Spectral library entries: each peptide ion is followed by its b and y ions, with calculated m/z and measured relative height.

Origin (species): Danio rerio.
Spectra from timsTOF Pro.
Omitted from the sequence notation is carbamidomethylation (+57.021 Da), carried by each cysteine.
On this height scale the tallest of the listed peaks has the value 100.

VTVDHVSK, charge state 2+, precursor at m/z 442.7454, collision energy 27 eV
234.1448[4] y2
333.2133[39] y3
470.2722[100] y4
552.2776[32] b5
585.2991[50] y5
651.3461[33] b6
684.3675[59] y6
785.4152[37] y7

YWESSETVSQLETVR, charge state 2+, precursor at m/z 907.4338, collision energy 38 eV
274.1874[18] y2
350.1499[30] b2
375.2350[100] y3
479.1925[93] b3
504.2776[50] y4
566.2245[27] b4
617.3617[40] y5
653.2566[15] b5
745.4203[9] y6
782.2991[36] b6
832.4523[63] y7
883.3469[20] b7
931.5208[30] y8
982.4153[15] b8
1032.5684[40] y9
1069.4473[25] b9
1161.6110[34] y10
1248.6431[9] y11
1335.6750[8] y12
1464.7177[39] y13

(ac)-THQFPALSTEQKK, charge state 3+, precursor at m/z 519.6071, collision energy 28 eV
275.2078[31] y2
281.1244[24] b2
317.1819[26] y5++
327.1557[34] b5++
360.6980[28] y6++
362.6743[19] b6++
403.2664[54] y3
409.1830[100] b3
417.2400[9] y7++
419.2163[29] b7++
462.7323[34] b8++
501.2849[13] y9++
532.3090[26] y4
556.2514[74] b4
574.8192[26] y10++
633.3566[78] y5
638.8484[11] y11++
653.3042[25] b5
720.3887[31] y6
724.3413[66] b6
833.4727[25] y7
837.4254[21] b7
904.5098[7] y8
1001.5626[7] y9

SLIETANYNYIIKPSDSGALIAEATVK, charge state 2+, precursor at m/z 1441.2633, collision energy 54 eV
347.2289[100] y3
443.2500[51] b4
547.3086[19] y5
729.3777[18] b7
844.5139[56] y8
892.4411[42] b8
1006.4840[46] b9
1059.6045[53] y11
1169.5474[61] b10
1282.6313[21] b11

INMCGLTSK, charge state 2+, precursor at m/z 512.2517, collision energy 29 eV
228.1343[29] b2
234.1448[32] y2
335.1925[23] y3
359.1747[35] b3
448.2766[44] y4
505.2980[50] y5
519.2054[33] b4
576.2269[34] b5
665.3287[100] y6
689.3109[22] b6
796.3692[92] y7
877.3906[21] b8
910.4121[43] y8

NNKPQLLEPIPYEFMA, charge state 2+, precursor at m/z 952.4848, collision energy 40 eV
221.0954[58] y2
357.1881[41] b3
368.1638[30] y3
454.2408[28] b4
497.2065[40] y4
582.2994[15] b5
660.2698[18] y5
695.3835[14] b6
757.3225[100] y6
808.4676[31] b7
937.5101[38] b8
967.4594[30] y8
1034.5629[10] b9
1096.5020[14] y9
1147.6470[43] b10
1407.7631[7] b12

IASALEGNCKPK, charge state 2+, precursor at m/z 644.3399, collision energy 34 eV
244.1656[30] y2
272.1605[100] b3
343.1976[10] b4
372.2605[36] y3
456.2816[9] b5
532.2912[47] y4
585.3243[26] b6
642.3457[20] b7
646.3341[21] y5
703.3556[38] y6
756.3887[20] b8
832.3982[10] y7
945.4822[37] y8
1016.5193[21] y9
1044.5143[30] b10
1103.5514[23] y10
1174.5885[47] y11

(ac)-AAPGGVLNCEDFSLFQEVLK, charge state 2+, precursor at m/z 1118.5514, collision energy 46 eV
260.1969[100] y2
339.1663[16] b4
396.1878[48] b5
488.3079[29] y4
495.2562[13] b6
608.3402[26] b7
616.3665[26] y5
763.4349[11] y6
876.5189[24] y7
882.4138[49] b9
1628.7625[41] y13